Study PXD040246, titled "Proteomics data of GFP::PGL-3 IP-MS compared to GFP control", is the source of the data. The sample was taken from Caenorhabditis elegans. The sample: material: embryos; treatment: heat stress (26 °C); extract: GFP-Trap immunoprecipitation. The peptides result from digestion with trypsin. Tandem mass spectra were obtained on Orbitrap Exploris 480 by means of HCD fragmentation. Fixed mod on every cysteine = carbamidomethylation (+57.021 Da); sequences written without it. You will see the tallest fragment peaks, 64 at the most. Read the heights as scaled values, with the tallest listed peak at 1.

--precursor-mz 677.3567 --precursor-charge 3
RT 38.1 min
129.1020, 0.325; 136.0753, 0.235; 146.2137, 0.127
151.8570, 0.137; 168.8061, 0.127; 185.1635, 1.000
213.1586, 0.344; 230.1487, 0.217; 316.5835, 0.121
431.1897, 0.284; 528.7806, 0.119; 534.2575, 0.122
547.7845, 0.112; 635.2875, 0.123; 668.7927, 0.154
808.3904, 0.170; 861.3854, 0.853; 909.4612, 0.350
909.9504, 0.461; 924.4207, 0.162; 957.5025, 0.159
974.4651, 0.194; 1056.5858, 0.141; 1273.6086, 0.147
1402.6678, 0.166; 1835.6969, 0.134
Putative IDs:
  LVSVTKEGLELPETEEEK [fairly high]
Formula: C88H148N20O34; Backbone bonds with an ion: 6 of 17; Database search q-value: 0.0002; From protein: Heat shock protein 90 (hsp-90, Q18688); Location: 511-528; Taxon: Caenorhabditis elegans; Observed mass: 2029.048 Da; Order not fixed by the main ion series: L1-V2, S3-K6, G8-E10, P12-E13, T14-K18
Peak identities:
129.1020, 0.325 <y1-H2O>; 136.0753, 0.235 <none>; 146.2137, 0.127 <none>
151.8570, 0.137 <none>; 168.8061, 0.127 <none>; 185.1635, 1.000 <a2>
213.1586, 0.344 <b2>; 230.1487, 0.217 <int(TK)>; 316.5835, 0.121 <none>
431.1897, 0.284 <y7(2+)>; 528.7806, 0.119 <none>; 534.2575, 0.122 <none>
547.7845, 0.112 <none>; 635.2875, 0.123 <y5>; 668.7927, 0.154 <none>
808.3904, 0.170 <none>; 861.3854, 0.853 <y7>; 909.4612, 0.350 <y16(2+)>
909.9504, 0.461 <none>; 924.4207, 0.162 <none>; 957.5025, 0.159 <none>
974.4651, 0.194 <y8>; 1056.5858, 0.141 <b10>; 1273.6086, 0.147 <y11>
1402.6678, 0.166 <y12>; 1835.6969, 0.134 <none>